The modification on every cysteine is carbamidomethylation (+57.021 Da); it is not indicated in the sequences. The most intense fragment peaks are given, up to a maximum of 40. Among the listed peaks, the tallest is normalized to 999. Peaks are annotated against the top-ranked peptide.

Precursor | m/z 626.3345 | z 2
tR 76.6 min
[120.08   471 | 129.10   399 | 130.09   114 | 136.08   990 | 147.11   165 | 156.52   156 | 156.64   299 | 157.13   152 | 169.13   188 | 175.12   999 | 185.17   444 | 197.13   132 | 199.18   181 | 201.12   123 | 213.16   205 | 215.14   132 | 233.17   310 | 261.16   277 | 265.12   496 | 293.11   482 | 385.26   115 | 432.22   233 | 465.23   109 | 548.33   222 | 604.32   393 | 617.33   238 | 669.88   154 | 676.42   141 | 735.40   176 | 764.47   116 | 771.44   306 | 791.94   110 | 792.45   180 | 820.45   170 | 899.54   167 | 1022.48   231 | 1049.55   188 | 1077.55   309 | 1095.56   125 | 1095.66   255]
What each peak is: no ion series assigned
Candidate peptides: unassigned
Measured neutral mass: 1250.654 Da

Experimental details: The biological material was derived from Homo sapiens. Recorded for this sample: strain: A375 melanoma cell line; material: cells; extract: streptavidin enrichment of biotinylated proteins. The protease here was trypsin. How were the spectra acquired? On Q Exactive, using HCD.